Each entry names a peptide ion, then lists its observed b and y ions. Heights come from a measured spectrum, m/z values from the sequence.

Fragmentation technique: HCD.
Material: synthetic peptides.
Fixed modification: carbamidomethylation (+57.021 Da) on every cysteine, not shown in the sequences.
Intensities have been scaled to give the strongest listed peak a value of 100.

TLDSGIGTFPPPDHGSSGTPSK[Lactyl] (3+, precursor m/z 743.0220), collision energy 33
215.139 11 b2
330.166 9 b3
417.198 12 b4
474.219 13 b5
504.266 100 y4
587.304 49 b6

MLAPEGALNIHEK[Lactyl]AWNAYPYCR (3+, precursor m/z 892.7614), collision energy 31
175.119 28 y1
245.132 100 b2
316.169 50 b3
498.213 2 y3
599.286 3 b6
700.824 6 y10++
774.398 6 b14++
829.366 4 y6
833.875 3 y12++
867.438 3 b15++
890.417 4 y13++
924.459 1 b16++
1003.981 3 y15++
1068.010 8 y17++
1129.488 1 y8
1132.531 6 y18++
1171.567 3 b20++
1251.583 13 b21++
1276.635 1 b12
1666.743 1 y12
1733.868 1 b15

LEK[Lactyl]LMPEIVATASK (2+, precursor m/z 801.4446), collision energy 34
147.113 9 y1
234.145 5 y2
243.134 11 b2
305.182 5 y3
406.230 13 y4
443.250 90 b3
458.261 4 y9++
477.267 19 y5
523.781 2 y10++
556.334 13 b4
576.335 13 y6
687.375 1 b5
689.419 6 y7
818.462 4 y8
915.515 100 y9
1026.554 1 b8
1046.555 46 y10
1159.639 24 y11
1359.755 5 y12

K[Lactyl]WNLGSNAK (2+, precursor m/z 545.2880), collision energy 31
147.113 100 y1
218.150 6 y2
332.193 6 y3
387.203 17 b2
419.225 4 y4
436.717 1 b7++
445.230 3 y8++
472.235 1 b8++
476.246 19 y5
501.246 13 b3
589.330 13 y6
703.373 44 y7
758.383 1 b6
872.426 4 b7
889.453 22 y8
943.463 1 b8

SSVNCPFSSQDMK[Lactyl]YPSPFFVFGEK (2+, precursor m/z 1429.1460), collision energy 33
147.113 9 y1
333.177 22 y3
388.183 10 b4
480.245 50 y4
579.314 28 y5
726.382 23 y6
970.503 48 y8
1057.535 11 y9
1154.588 100 y10
1317.651 43 y11
1517.767 11 y12
1648.808 7 y13
1763.835 7 y14